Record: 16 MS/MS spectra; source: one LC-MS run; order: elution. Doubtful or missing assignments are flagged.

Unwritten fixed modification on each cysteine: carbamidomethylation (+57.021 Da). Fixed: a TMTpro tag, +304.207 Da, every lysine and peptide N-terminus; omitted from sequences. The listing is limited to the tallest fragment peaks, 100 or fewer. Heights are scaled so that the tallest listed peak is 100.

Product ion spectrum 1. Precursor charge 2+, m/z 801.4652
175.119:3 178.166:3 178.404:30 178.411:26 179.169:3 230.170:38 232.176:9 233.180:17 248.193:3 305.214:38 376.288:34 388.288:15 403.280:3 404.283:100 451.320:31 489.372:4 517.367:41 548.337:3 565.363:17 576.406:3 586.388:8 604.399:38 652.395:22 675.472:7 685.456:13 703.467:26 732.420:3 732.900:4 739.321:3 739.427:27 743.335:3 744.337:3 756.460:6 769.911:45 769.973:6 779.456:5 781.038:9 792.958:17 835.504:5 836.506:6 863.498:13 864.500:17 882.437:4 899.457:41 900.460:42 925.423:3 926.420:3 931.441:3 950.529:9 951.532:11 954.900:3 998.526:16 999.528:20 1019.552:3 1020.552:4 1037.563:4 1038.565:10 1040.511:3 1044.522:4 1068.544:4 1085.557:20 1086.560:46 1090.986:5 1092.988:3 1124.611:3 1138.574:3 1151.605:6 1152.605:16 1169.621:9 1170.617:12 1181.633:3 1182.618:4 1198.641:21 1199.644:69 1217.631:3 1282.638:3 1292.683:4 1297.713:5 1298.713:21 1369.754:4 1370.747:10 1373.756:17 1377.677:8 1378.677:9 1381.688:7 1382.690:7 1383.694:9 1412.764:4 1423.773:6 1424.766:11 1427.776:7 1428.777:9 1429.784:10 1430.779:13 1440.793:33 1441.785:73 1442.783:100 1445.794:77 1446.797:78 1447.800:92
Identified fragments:
305.214 → tag ion
376.288 → a1
404.283 → b1
451.320 → y1
489.372 → a2
517.367 → b2
548.337 → y2-NH3
565.363 → y2
576.406 → a3
586.388 → b3-H2O
604.399 → b3
652.395 → y3
675.472 → a4
685.456 → b4-H2O
703.467 → b4
739.427 → y4
835.504 → a5
863.498 → b5
882.437 → y5-NH3
899.457 → y5
900.460 → y5 M+1
950.529 → b6
998.526 → y6
999.528 → y6 M+1
1019.552 → b7-H2O
1037.563 → b7
1085.557 → y7
1151.605 → b8
1198.641 → y8
Assignment: VLSVCSSNK
Match probability: 99%
Next best: nothing close
Precursor mass error: +3.4 ppm
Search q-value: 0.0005
Protein's organism: Homo sapiens
Observed mass: 1600.916 Da

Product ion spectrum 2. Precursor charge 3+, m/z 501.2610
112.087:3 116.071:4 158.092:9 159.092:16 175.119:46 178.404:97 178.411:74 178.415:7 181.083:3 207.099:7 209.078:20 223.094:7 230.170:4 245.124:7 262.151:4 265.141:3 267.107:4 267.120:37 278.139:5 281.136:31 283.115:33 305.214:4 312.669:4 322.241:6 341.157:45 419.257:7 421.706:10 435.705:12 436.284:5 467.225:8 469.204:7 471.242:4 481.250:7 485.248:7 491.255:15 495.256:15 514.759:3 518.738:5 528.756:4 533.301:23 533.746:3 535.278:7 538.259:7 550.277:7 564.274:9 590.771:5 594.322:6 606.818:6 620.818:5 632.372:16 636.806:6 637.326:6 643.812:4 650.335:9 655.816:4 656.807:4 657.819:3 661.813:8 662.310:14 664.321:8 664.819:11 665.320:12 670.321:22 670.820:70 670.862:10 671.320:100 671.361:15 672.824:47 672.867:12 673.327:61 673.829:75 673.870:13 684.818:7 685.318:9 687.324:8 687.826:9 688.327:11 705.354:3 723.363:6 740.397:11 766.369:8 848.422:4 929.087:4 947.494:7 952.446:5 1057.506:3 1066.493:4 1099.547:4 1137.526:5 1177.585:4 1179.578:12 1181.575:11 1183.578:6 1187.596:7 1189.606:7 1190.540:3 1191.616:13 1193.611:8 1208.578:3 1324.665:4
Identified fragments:
112.087 → immonium R-NH3
158.092 → y1-NH3
159.092 → immonium W
175.119 → y1
245.124 → y2-NH3
262.151 → y2
305.214 → tag ion
419.257 → b1
495.256 → p-H2O+++
533.301 → b2
533.746 → y9-NH3++
632.372 → y6
766.369 → y7-NH3
952.446 → b5-NH3
1066.493 → y9-NH3
Assignment: NNWEVSALSR, carrying a sodium ion in place of a proton (+21.982 Da) at an undetermined site
Match probability: 40%
Next best: nothing close
Observed mass: 1500.761 Da

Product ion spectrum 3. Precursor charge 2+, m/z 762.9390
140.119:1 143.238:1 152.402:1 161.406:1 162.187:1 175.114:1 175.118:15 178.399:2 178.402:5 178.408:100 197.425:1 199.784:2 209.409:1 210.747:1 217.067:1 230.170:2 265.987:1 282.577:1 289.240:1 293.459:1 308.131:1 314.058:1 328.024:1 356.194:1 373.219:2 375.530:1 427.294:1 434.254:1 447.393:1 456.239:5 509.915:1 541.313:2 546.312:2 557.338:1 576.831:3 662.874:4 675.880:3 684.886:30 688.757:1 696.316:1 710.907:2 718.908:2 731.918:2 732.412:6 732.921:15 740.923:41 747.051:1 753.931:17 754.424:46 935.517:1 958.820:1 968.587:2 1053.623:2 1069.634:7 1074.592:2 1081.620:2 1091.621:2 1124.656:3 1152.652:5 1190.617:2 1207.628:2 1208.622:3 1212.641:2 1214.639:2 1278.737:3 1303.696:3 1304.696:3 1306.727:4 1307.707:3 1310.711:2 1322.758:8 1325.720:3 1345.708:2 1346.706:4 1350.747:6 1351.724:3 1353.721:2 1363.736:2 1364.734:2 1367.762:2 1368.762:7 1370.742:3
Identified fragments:
175.118 → y1
356.194 → y3-NH3
373.219 → y3
456.239 → b1
557.338 → y5
753.931 → p-H2O++
754.424 → p-NH3++
968.587 → y9
1053.623 → a7
1069.634 → y10
1081.620 → b7
1124.656 → a8
1152.652 → b8
1322.758 → a10
1350.747 → b10
Assignment: ETQALVLAPTR plus a sodium ion in place of a proton (+21.982 Da), site not determined
Match probability: 55%
Next best: nothing close
Observed mass: 1523.863 Da

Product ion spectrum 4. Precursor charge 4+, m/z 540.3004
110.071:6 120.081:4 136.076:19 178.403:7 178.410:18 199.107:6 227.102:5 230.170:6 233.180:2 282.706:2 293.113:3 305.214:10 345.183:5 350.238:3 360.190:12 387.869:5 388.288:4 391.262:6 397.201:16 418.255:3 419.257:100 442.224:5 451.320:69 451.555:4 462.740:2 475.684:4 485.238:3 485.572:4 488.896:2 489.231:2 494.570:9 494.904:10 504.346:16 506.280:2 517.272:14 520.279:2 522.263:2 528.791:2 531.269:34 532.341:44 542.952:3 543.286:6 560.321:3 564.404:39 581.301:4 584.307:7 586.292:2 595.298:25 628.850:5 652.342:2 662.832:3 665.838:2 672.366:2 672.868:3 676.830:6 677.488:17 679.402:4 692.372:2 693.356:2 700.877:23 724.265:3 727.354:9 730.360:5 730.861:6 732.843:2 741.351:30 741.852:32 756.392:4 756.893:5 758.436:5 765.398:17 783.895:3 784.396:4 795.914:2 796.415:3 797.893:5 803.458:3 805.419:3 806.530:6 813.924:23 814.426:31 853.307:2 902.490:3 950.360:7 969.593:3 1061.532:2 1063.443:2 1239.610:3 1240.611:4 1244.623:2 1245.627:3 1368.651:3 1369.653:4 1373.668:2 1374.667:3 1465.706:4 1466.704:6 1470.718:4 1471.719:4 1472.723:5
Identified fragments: -
Assignment: unknown
Observed mass: 2157.172 Da

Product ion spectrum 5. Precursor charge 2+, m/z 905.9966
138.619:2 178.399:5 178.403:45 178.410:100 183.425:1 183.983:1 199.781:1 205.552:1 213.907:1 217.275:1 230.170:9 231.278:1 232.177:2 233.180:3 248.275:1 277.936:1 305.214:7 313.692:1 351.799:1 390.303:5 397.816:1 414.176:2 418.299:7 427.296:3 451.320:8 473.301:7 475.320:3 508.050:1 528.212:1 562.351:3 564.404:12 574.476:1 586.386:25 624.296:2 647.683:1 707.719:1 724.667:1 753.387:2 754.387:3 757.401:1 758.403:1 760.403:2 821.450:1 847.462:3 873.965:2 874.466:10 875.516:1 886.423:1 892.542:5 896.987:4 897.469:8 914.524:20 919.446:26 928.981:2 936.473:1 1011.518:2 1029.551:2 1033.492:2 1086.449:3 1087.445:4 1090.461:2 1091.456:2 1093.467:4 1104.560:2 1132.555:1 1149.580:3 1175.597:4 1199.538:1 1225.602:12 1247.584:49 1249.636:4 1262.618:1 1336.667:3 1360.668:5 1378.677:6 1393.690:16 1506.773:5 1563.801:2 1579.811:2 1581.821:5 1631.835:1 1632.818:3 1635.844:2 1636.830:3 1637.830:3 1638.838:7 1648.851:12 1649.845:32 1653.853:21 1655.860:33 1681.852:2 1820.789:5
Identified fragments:
305.214 → tag ion
390.303 → a1
418.299 → b1
451.320 → y1
475.320 → b2
562.351 → b3
564.404 → y2
875.516 → y5-NH3
892.542 → y5
896.987 → p-H2O++
919.446 → b6
1029.551 → y6
1033.492 → b7
1104.560 → a8
1132.555 → b8
1175.597 → y7-NH3
1247.584 → b9
1249.636 → y8
1336.667 → y9
1360.668 → b10
1393.690 → y10
Assignment: IGSGYDNVDIK with a sodium ion in place of a proton (+21.982 Da) (unlocalised)
Match probability: 90%
Next best: nothing close
Protein's organism: Homo sapiens
Observed mass: 1809.979 Da

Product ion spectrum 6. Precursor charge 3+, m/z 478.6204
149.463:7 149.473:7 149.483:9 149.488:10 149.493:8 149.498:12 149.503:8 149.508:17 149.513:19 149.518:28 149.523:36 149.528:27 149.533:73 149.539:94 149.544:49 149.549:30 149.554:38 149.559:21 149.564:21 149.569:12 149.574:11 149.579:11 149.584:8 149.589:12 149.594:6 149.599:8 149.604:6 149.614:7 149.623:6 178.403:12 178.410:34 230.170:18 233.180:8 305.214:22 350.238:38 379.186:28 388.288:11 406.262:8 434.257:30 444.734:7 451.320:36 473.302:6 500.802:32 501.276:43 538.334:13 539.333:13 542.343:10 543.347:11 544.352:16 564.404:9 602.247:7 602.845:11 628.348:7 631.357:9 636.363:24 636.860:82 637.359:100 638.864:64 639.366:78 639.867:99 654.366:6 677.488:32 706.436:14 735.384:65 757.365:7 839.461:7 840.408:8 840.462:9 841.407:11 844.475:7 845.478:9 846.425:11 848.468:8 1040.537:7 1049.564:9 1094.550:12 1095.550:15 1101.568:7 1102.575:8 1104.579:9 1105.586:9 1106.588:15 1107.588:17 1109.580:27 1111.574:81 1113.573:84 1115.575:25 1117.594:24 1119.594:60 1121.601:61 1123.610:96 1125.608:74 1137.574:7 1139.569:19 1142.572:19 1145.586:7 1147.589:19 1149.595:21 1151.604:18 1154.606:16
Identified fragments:
305.214 → tag ion
406.262 → a1
434.257 → b1
451.320 → y1
500.802 → y6++
564.404 → y2
677.488 → y3
757.365 → b4
Assignment: EVSDLIK with a sodium ion in place of a proton (+21.982 Da); the site is not settled
Match probability: 30%
Next best: nothing close
Observed mass: 1432.839 Da

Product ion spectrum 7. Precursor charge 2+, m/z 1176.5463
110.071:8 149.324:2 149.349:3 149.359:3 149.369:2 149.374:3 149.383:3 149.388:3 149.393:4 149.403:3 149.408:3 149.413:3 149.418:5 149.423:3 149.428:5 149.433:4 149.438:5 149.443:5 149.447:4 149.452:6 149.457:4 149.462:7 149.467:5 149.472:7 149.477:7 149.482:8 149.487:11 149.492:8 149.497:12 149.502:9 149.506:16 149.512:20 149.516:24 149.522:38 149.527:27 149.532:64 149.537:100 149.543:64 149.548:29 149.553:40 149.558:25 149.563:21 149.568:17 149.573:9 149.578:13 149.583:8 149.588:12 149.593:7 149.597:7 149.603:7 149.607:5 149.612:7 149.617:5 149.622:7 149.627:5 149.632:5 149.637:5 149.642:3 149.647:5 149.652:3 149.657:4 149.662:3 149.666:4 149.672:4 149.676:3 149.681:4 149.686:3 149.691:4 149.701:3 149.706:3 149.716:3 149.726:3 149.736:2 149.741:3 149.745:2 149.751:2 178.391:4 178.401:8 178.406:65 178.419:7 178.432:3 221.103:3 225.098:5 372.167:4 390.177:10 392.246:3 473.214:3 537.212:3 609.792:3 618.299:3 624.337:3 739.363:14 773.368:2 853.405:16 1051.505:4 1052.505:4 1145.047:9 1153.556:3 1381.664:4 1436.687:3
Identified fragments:
110.071 → immonium H
372.167 → y3-H2O
390.177 → y3
392.246 → b1
473.214 → y4-CH4SO
537.212 → y4
624.337 → b3
739.363 → b4
853.405 → b5
1051.505 → b7
1052.505 → b7 M+1
1381.664 → b10
Assignment: STMDNPTTTQYASLM[+15.9949]HSF
Match probability: 75%
Next best: nothing close
Observed mass: 2351.078 Da

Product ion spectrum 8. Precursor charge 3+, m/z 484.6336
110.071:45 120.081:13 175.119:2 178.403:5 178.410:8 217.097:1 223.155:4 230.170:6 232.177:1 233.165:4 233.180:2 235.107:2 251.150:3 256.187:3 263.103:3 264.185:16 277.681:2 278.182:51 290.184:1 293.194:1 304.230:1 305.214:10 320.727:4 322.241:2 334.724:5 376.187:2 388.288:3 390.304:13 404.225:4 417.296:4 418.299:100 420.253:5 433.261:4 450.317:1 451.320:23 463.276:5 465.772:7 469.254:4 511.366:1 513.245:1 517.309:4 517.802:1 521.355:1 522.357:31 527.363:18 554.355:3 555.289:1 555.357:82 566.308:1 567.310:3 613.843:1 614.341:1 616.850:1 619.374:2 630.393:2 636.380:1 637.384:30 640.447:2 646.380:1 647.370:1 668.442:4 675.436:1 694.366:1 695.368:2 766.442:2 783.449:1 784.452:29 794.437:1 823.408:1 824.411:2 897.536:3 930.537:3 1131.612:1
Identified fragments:
110.071 → immonium H
120.081 → immonium F
223.155 → int HI-CO
235.107 → int FN[+0.9840]-CO
251.150 → int HI
263.103 → int FN[+0.9840]
278.182 → b2++
305.214 → tag ion
334.724 → b3++
376.187 → int IFN[+0.9840]
390.304 → a1
418.299 → b1
451.320 → y1
465.772 → b5++
513.245 → int HIFN[+0.9840]
517.802 → y6++
522.357 → y2
527.363 → a2
555.357 → b2
619.374 → y3-H2O
637.384 → y3
640.447 → a3
668.442 → b3
766.442 → y4-H2O
784.452 → y4
897.536 → y5
930.537 → b5
Assignment: LHIFN[+0.9840]AK
Match probability: 99%
Next best: nothing close
Precursor mass error: -0.2 ppm
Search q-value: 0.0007
Protein's organism: Homo sapiens
Observed mass: 1450.879 Da

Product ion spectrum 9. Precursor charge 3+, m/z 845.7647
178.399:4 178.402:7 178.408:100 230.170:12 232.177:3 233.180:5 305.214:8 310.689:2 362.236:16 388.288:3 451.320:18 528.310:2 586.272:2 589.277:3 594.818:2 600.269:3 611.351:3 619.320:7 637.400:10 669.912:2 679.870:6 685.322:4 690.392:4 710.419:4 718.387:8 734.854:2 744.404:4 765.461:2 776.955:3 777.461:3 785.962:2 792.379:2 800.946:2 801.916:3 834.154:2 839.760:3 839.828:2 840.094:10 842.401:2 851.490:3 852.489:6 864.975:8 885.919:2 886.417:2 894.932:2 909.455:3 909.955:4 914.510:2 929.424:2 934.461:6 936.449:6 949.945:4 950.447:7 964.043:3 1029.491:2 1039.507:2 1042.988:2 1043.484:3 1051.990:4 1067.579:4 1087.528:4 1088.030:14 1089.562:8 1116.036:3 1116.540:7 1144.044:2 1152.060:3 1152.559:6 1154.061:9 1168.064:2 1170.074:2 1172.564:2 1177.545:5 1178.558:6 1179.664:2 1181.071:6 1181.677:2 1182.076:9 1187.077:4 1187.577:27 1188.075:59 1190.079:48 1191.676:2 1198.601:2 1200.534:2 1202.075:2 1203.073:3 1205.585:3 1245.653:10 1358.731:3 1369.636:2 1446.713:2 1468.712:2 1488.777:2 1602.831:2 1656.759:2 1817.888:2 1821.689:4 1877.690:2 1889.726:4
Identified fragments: -
Assignment: unidentified
Observed mass: 2534.272 Da

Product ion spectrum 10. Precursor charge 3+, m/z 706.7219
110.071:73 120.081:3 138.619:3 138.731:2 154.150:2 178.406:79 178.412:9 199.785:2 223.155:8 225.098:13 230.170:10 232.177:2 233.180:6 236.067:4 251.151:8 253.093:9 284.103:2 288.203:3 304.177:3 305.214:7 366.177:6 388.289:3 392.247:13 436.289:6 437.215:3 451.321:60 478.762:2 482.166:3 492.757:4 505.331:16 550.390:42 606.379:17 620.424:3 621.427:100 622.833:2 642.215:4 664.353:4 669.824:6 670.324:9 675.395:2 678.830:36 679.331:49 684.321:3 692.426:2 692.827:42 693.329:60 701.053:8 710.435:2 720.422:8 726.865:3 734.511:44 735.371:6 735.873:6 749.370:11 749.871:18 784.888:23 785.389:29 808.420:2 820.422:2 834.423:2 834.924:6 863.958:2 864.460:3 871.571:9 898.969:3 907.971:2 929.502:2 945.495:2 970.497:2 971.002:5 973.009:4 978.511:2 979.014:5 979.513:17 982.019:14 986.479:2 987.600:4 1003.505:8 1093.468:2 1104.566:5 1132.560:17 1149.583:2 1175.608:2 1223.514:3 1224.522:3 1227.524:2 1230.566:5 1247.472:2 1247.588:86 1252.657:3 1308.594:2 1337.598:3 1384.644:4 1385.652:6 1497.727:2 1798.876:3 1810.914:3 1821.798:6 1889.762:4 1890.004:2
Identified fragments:
110.071 → immonium H
223.155 → int HL-CO
225.098 → int DH-CO
251.151 → int HL
253.093 → int DH
284.103 → int D[-18.0106]W
305.214 → tag ion
366.177 → int DHL
392.247 → b1
436.289 → y5++
437.215 → int DHLA
451.321 → y1
505.331 → b2
550.390 → y2
606.379 → b3
621.427 → y3
692.426 → a4
692.827 → b9++
693.329 → b9++ M+1
701.053 → p-NH3+++
720.422 → b4
734.511 → y4
749.370 → b10++
749.871 → b10++ M+1
784.888 → b11++
785.389 → b11++ M+1
834.423 → b12++
863.958 → y12++
864.460 → y12++ M+1
871.571 → y5
1104.566 → a7
1132.560 → b7
1230.566 → b8-NH3
1247.588 → b8
1384.644 → b9
1385.652 → b9 M+1
1497.727 → b10
Assignment: SLTND[-18.0106]WEDHLAVK
Match probability: 80%
Next best: SLTNDWE[-18.0106]DHLAVK (10%)
Observed mass: 2117.144 Da

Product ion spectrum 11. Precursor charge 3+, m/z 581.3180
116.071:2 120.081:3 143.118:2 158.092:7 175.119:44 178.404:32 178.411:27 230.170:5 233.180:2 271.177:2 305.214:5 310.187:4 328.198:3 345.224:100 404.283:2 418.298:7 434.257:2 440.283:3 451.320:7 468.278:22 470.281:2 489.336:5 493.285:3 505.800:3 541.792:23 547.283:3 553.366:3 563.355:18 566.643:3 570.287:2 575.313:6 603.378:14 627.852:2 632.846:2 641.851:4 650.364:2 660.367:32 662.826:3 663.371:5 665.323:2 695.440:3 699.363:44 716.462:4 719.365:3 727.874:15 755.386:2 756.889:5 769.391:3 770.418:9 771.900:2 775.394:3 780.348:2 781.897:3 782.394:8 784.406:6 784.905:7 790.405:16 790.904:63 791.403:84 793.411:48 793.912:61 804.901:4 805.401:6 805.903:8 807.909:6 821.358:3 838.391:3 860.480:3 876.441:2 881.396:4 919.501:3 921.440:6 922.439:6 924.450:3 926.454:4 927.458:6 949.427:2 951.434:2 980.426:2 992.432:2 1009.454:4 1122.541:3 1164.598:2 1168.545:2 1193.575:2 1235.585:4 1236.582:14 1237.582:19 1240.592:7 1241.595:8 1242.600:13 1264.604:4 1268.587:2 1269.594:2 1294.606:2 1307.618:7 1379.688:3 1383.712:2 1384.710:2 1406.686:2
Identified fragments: -
Assignment: no reliable match
Observed mass: 1740.932 Da

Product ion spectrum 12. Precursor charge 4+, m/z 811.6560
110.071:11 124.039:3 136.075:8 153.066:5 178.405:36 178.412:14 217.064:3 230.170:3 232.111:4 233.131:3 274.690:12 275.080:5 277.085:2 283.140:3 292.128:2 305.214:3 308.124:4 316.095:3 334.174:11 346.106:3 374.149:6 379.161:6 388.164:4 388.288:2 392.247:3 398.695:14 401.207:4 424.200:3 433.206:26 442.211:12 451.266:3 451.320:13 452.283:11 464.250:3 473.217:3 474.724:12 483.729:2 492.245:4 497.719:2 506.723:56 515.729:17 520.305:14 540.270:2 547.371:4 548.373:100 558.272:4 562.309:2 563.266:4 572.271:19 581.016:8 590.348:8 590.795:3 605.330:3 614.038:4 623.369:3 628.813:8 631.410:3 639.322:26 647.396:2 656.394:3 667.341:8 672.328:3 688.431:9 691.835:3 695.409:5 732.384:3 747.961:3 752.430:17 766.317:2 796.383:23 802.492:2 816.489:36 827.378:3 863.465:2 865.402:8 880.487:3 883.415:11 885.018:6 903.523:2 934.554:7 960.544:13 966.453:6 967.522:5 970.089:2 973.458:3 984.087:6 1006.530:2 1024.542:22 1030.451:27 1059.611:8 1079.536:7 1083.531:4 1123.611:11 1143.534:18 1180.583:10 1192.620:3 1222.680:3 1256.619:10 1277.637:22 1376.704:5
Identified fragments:
136.075 → immonium Y
274.690 → y2++
292.128 → int GYA
305.214 → tag ion
308.124 → int SGY
374.149 → int NCV
379.161 → int SGYA
388.164 → int LNC
392.247 → b1
451.320 → y1
473.217 → int NCVV
520.305 → b2
548.373 → y2
562.309 → y8++
631.410 → y3-CH4SO
688.431 → y4-CH4SO
695.409 → y3
752.430 → y4
816.489 → y5-CH4SO
863.465 → y5-NH3
880.487 → y5
903.523 → y6-CH4SO
960.544 → y7-CH4SO
967.522 → y6
1006.530 → y7-H2O
1024.542 → y7
1030.451 → b6
1059.611 → y8-CH4SO
1123.611 → y8
1143.534 → b7
1222.680 → y9
1256.619 → b8
Assignment: SQM[+31.9898]ESMLISGYALNCVVGSQGM[+15.9949]PK
Match probability: 50%
Next best: SQMESM[+31.9898]LISGYALNCVVGSQGM[+15.9949]PK (40%)
Protein's organism: Homo sapiens
Observed mass: 3242.595 Da

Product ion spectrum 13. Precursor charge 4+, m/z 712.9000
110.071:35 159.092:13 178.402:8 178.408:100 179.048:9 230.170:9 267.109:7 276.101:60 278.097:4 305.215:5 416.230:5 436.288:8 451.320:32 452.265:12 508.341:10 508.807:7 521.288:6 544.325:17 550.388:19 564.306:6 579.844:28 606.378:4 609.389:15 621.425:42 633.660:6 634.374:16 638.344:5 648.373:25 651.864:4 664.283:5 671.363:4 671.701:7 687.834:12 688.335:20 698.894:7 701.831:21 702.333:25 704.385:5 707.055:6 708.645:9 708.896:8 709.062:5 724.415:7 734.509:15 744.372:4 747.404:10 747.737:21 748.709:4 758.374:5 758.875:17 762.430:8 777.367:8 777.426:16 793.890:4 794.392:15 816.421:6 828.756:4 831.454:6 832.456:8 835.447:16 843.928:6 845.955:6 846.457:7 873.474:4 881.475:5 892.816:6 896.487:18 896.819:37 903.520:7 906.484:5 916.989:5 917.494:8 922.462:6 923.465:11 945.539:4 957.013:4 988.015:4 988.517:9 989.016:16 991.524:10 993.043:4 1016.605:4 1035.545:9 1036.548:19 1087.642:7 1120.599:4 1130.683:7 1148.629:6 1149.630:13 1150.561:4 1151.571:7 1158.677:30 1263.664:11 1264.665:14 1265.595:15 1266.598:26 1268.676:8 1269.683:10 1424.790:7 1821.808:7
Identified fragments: -
Assignment: unassigned
Observed mass: 2847.571 Da

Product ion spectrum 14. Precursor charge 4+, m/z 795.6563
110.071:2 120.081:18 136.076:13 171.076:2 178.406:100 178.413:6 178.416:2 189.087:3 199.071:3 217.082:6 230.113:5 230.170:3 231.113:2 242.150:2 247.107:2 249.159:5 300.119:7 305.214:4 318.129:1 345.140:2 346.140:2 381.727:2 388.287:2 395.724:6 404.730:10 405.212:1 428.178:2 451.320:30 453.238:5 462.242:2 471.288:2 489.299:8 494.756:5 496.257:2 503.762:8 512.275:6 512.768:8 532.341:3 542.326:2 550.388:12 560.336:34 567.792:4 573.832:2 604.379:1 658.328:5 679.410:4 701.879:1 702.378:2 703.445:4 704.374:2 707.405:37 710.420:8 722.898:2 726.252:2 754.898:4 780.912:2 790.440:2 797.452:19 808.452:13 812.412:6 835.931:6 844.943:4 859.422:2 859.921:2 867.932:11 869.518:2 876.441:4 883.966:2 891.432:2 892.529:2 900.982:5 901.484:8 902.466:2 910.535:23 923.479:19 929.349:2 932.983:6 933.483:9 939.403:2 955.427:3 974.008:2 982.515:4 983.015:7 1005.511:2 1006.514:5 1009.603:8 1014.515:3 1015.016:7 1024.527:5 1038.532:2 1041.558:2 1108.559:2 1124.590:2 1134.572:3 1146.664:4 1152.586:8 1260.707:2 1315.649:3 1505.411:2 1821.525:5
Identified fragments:
110.071 → immonium H
120.081 → immonium F
136.076 → immonium Y
189.087 → int TD-CO
199.071 → int TD-H2O
217.082 → int TD
230.113 → int TQ
242.150 → int LQ
300.119 → int TDT-H2O
305.214 → tag ion
318.129 → int TDT
345.140 → int DTQ
405.212 → int QYL
451.320 → y1
471.288 → b2-H2O
489.299 → b2
532.341 → a3
542.326 → b3-H2O
550.388 → y2
560.336 → b3
573.832 → y7++
679.410 → a4
704.374 → y9++
707.405 → b4
710.420 → y3
722.898 → y10-CH4SO++
754.898 → y10++
790.440 → b5-H2O
797.452 → y4
808.452 → b5
812.412 → y11++
867.932 → y12-NH3++
876.441 → y12++
892.529 → y5-H2O
900.982 → y13-CH4SO++
901.484 → y13-CH4SO++ M+1
910.535 → y5
923.479 → b6
932.983 → y13++
933.483 → y13++ M+1
982.515 → y14-CH4SO++
983.015 → y14-CH4SO++ M+1
1005.511 → y14-H2O++
1006.514 → b7-H2O
1009.603 → y6
1014.515 → y14++
1015.016 → y14++ M+1
1024.527 → b7
1124.590 → a8
1134.572 → b8-H2O
1146.664 → y7
1152.586 → b8
1260.707 → y8
1315.649 → b9
Assignment: PSAFTDTQYLQDTM[+15.9949]NHVLSCVK
Match probability: 99%
Next best: nothing close
Precursor mass error: +1.2 ppm
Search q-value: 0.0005
Protein's organism: Homo sapiens
Observed mass: 3178.596 Da

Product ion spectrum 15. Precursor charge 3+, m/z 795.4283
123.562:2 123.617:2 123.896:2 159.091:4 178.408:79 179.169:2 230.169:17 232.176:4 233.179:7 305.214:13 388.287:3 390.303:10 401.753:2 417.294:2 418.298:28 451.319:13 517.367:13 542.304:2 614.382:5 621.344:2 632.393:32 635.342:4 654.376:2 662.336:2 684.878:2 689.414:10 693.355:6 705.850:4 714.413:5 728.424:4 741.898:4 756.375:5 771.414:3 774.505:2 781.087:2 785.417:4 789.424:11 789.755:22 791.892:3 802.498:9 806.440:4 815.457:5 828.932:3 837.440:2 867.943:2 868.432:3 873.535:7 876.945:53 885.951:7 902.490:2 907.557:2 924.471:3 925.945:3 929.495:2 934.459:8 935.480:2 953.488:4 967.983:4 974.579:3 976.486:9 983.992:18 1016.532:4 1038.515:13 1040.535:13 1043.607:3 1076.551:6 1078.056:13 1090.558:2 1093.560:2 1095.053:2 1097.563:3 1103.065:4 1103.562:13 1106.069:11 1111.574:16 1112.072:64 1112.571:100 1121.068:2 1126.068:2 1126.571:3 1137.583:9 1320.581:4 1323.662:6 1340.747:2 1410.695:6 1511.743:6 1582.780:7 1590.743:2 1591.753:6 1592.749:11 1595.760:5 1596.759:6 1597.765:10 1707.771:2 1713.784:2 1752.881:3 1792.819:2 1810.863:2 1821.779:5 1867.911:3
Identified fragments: -
Assignment: no reliable match
Observed mass: 2383.263 Da

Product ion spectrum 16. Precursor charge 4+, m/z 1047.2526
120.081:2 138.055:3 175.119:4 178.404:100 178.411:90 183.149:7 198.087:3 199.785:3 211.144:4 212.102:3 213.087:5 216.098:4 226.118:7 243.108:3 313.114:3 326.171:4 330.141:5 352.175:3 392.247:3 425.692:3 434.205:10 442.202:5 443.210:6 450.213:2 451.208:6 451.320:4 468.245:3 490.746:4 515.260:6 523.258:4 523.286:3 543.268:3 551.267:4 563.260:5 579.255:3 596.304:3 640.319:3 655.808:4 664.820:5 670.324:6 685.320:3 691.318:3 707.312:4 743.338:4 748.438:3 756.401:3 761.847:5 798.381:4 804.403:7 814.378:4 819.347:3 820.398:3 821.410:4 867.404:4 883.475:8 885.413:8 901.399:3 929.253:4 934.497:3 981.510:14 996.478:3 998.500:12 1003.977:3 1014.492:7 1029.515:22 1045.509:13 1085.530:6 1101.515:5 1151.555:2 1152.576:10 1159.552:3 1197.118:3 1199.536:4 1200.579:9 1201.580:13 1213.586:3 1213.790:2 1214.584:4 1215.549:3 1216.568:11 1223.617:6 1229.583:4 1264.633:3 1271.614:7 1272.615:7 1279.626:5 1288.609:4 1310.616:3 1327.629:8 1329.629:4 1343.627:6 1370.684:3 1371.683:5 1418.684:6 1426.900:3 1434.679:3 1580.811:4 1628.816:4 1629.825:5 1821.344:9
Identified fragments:
120.081 → immonium F
175.119 → y1
392.247 → b1
515.260 → y8++
523.286 → b2
563.260 → y4
691.318 → y5
804.403 → y6
814.378 → b4
901.399 → b5
996.478 → b6-H2O
1014.492 → b6
1029.515 → y8
1101.515 → b7
1200.579 → y10
1201.580 → a8
1229.583 → b8
1271.614 → y11
1272.615 → y11 M+1
1343.627 → b9
1418.684 → y12
1628.816 → y14
1629.825 → y14 M+1
Assignment: SMM[+31.9898]QSLSQNPDLAAQMM[+15.9949]LNNPLFAGNPQLQEQMR
Match probability: 20%
Next best: SMM[+31.9898]QSLSQNPDLAAQM[+15.9949]MLNNPLFAGNPQLQEQMR (15%)
Observed mass: 4184.981 Da

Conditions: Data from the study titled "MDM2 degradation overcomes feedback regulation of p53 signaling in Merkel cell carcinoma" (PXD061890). Organism: Homo sapiens. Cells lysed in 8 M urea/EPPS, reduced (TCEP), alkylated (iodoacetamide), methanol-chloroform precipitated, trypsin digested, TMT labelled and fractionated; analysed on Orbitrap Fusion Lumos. Digestion was done with trypsin. Spectra from Orbitrap Fusion Lumos, fragmentation method HCD.